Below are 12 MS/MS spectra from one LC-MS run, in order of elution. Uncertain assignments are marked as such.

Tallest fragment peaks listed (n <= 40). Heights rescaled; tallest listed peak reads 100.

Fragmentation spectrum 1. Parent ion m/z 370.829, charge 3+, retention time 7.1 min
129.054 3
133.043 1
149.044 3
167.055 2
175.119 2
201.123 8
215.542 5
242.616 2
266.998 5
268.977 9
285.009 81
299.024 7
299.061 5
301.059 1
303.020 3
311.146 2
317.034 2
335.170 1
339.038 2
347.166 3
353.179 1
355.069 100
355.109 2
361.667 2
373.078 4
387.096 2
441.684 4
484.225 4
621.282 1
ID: DLC(cam)THHGDR, 0.90
Theoretical neutral mass: 1109.4672 Da
Explained intensity: 11%
Observed mass: 1109.465 Da
Stretches of unproven order: D1-L2, G7-D8
Marked peaks: imm. C(cam) = 133.04, y1 = 175.12, a2 = 201.12, y4++ = 242.62, y5++ = 311.15, y3 = 347.17, y6++ = 361.67, y7++ = 441.68, y4 = 484.23, y5 = 621.28

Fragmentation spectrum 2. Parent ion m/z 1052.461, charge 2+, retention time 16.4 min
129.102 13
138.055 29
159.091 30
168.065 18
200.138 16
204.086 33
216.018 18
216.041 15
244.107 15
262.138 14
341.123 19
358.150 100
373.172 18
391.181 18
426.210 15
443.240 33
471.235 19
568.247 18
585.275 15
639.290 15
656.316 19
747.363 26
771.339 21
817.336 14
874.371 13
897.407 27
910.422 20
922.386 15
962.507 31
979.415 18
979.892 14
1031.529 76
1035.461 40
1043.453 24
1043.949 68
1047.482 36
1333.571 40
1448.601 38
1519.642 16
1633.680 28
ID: WGNINAN(deam)GNDHYNNKEDK, 0.99
Theoretical neutral mass: 2102.9042 Da
Explained intensity: 66%
Observed mass: 2102.907 Da
Stretches of unproven order: W1-G2, G8-D10, N13-K15, D17-K18
Marked peaks: y1-H2O = 129.10, imm. W = 159.09, b2 = 244.11, y2 = 262.14, b3-NH3 = 341.12, b3 = 358.15, y3-H2O = 373.17, y3 = 391.18, a4 = 443.24, b4 = 471.24, b5-NH3 = 568.25, b5 = 585.28, b6-NH3 = 639.29, b6 = 656.32, y6 = 747.36, b7 = 771.34, y14++ = 817.34, y7 = 910.42, y16-NH3++ = 922.39, prec-H2O++ = 1043.45, prec-NH3++ = 1043.95, y8 = 1047.48, y11 = 1333.57, y12 = 1448.60, y13 = 1519.64, y14 = 1633.68

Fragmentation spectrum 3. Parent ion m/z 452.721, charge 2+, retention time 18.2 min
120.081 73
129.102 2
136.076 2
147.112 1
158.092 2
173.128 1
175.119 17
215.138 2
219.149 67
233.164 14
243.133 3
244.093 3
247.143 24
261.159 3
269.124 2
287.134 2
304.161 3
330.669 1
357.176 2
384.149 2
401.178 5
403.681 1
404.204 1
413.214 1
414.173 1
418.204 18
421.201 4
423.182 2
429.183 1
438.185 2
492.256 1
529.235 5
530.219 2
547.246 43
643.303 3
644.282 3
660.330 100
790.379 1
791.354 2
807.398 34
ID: IFAC(cam)HEK, 0.40 or ERAGGEER via the M+1 peak, 0.30
Observed mass: 903.427 Da
Marked peaks for the first candidate: imm. F = 120.08, y1-H2O = 129.10, y1 = 147.11, a2 = 233.16, b2 = 261.16, y3 = 413.21, y5 = 644.28, y6 = 791.35

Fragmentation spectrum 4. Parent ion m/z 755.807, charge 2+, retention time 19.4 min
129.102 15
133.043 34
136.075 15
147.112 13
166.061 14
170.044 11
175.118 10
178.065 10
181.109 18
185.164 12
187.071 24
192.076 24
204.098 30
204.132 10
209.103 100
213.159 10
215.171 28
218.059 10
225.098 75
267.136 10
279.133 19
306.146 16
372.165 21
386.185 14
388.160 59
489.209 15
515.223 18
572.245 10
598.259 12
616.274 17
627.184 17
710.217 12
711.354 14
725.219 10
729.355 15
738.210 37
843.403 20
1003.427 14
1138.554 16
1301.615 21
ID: TFHETLNC(cam)C(cam)GSNA, 0.99
Theoretical neutral mass: 1509.5977 Da
Explained intensity: 25%
Observed mass: 1509.599 Da
Stretches of unproven order: T1-H3, C9-S11, N12-A13
Marked peaks: imm. C(cam) = 133.04, y2-NH3 = 187.07, y2 = 204.10, b3 = 386.19, b4 = 515.22, b5-H2O = 598.26, b5 = 616.27, b6-H2O = 711.35, b6 = 729.36, b7 = 843.40, b8 = 1003.43

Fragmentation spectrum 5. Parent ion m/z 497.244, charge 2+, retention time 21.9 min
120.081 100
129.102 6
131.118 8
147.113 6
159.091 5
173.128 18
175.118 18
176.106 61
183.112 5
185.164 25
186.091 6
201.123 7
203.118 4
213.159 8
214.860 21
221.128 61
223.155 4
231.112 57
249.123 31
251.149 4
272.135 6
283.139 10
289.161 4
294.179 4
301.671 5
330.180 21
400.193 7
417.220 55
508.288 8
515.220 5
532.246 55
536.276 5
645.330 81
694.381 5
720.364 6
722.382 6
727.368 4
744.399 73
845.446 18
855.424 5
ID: LC(cam)ATTGWGK, 0.35
Observed mass: 992.473 Da
Marked peaks: y1-H2O = 129.10, y1 = 147.11, imm. W = 159.09, y7 = 720.36

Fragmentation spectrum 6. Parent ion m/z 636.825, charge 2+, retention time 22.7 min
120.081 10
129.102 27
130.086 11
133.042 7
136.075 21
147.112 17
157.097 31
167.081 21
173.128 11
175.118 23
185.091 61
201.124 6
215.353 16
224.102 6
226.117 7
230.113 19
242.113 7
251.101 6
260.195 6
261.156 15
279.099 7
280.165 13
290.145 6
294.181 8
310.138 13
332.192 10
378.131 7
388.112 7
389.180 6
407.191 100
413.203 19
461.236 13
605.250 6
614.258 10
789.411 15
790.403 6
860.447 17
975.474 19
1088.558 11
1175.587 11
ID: PSLDAGSAIEANK, 0.99
Theoretical neutral mass: 1271.6357 Da
Explained intensity: 52%
Observed mass: 1271.635 Da
Stretches of unproven order: G6-I9
Marked peaks: y1-H2O = 129.10, y1-NH3 = 130.09, y1 = 147.11, a2 = 157.10, b2-H2O = 167.08, int. SL-CO = 173.13, b2 = 185.09, int. SL = 201.12, y2 = 261.16, b3-H2O = 280.17, y3 = 332.19, b4 = 413.20, y4 = 461.24, y8 = 789.41, y9 = 860.45, y10 = 975.47, y11 = 1088.56, y12 = 1175.59

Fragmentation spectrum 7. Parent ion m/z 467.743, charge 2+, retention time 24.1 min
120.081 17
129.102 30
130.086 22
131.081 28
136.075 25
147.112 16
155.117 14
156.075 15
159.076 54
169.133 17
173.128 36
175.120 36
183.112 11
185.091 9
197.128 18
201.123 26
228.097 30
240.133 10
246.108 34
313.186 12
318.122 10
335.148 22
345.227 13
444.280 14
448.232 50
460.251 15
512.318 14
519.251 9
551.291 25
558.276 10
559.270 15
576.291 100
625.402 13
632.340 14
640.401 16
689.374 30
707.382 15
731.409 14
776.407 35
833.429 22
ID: TGSIQLC(cam)R, 0.99
Theoretical neutral mass: 933.4702 Da
Explained intensity: 58%
Observed mass: 933.471 Da
Stretches of unproven order: none
Marked peaks: a2 = 131.08, b2 = 159.08, int. SI-CO = 173.13, y1 = 175.12, int. SI-H2O = 183.11, int. SI = 201.12, b3-H2O = 228.10, b3 = 246.11, y2-NH3 = 318.12, y2 = 335.15, y3 = 448.23, y4-H2O = 558.28, y4 = 576.29, y5 = 689.37, y6 = 776.41, y7 = 833.43

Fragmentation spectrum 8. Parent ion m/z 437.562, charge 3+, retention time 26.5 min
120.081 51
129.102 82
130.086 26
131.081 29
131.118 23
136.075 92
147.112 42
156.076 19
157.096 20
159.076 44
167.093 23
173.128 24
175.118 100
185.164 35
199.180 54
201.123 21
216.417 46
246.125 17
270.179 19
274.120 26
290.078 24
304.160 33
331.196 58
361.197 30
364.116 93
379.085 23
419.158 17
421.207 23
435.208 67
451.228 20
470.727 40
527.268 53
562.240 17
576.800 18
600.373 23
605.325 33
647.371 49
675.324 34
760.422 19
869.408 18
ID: TGVLAH(cam)LEEER, 0.75
Observed mass: 1309.664 Da
Marked peaks: a2 = 131.08, b2 = 159.08, y1 = 175.12, int. GVL = 270.18, y2 = 304.16, y6++ = 435.21, y7++ = 470.73, y8++ = 527.27, y4 = 562.24, y9++ = 576.80, y5 = 675.32, y6 = 869.41

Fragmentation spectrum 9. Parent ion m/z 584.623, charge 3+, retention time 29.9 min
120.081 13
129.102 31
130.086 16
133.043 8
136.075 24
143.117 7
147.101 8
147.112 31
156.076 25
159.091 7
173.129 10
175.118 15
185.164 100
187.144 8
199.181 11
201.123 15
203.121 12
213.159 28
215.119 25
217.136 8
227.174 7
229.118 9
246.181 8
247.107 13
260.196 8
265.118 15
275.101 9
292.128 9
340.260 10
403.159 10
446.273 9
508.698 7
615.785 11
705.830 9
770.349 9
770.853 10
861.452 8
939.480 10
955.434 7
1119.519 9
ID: LVEYQEEGDKDWIK, 0.99
Theoretical neutral mass: 1750.8414 Da
Explained intensity: 58%
Observed mass: 1750.847 Da
Stretches of unproven order: L1-V2, Y4-Q5, G8-D11
Marked peaks: y1-H2O = 129.10, y1-NH3 = 130.09, imm. Y = 136.08, y1 = 147.11, imm. W = 159.09, a2 = 185.16, int. VE-CO = 201.12, b2 = 213.16, int. VE = 229.12, y2 = 260.20, int. YQ = 292.13, y3 = 446.27, y10-NH3++ = 615.79, y11++ = 705.83, y12++ = 770.35, y12++ M+1 = 770.85, y7 = 861.45, y9 = 1119.52

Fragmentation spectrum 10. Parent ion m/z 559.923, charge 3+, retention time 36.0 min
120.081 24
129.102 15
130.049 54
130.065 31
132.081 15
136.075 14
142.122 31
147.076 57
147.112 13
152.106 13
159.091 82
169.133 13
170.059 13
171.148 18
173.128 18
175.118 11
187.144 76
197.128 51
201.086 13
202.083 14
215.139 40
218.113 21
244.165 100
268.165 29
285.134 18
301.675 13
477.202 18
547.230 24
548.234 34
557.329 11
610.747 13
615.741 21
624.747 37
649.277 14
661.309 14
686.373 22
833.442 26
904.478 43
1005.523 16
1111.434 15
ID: HFDFM(ox)GTC(cam)VHVLAQ, 0.90
Theoretical neutral mass: 1676.7439 Da
Explained intensity: 26%
Observed mass: 1676.747 Da
Stretches of unproven order: H1-F2, D3-F4, M5-V9, V11-L12
Marked peaks: imm. F = 120.08, y1-NH3 = 130.05, y1 = 147.08, y2-NH3 = 201.09, y2 = 218.11, b2 = 285.13, b4 = 547.23, b10-H2O++ = 615.74, b10++ = 624.75, b9 = 1111.43

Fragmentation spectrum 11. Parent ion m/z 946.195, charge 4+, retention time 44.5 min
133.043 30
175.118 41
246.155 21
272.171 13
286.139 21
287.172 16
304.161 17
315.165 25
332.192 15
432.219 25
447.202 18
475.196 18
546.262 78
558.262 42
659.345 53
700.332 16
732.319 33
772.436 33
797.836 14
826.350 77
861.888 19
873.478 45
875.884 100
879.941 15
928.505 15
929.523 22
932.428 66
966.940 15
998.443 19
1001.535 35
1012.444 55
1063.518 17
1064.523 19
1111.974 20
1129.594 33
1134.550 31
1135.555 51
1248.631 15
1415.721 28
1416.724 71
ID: RPPDAGGC(cam)LHADTDMGVLC(cam)PTGC(cam)TLQQTLLNQER, 0.90
Theoretical neutral mass: 3780.7440 Da
Explained intensity: 58%
Observed mass: 3780.751 Da
Stretches of unproven order: R1-D14, P20-L25
Marked peaks: imm. C(cam) = 133.04, y1 = 175.12, y2 = 304.16, y3 = 432.22, y4 = 546.26, y5 = 659.35, b14++ = 732.32, y6 = 772.44, b15++ = 797.84, b16++ = 826.35, y7 = 873.48, b17++ = 875.88, y15++ = 879.94, b18++ = 932.43, y8 = 1001.54, b19++ = 1012.44, y9 = 1129.59

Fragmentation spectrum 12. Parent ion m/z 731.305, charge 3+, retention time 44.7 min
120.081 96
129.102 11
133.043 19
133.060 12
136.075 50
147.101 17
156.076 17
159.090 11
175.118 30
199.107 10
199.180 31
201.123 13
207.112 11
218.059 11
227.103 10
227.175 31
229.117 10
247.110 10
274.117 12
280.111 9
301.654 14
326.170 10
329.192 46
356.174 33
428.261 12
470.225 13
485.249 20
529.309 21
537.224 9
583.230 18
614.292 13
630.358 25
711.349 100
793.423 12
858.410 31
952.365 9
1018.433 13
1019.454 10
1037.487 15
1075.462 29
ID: EHC(cam)GVQN(deam)GSFGC(cam)FPEYFR, 0.85
Theoretical neutral mass: 2190.8888 Da
Explained intensity: 56%
Observed mass: 2190.893 Da
Stretches of unproven order: E1-V5, Q6-F10, Y16-F17
Marked peaks: imm. F = 120.08, imm. C(cam) = 133.04, imm. Y = 136.08, y1 = 175.12, int. PE-CO = 199.11, int. C(cam)G = 218.06, int. PE = 227.10, y5++ = 356.17, y3 = 485.25, b5 = 583.23, y4 = 614.29, y5 = 711.35, y6 = 858.41, b9-H2O = 952.37, y7 = 1018.43, y8 = 1075.46

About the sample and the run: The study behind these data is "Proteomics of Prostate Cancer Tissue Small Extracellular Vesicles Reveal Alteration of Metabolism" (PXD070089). Organism: Mus musculus. Experimental condition: material: prostate tissue small extracellular vesicles; extract: ultracentrifugation with iodixanol density cushion. Protease for the digest: trypsin. The mass spectrometer used was Q Exactive HF, with HCD as the fragmentation method.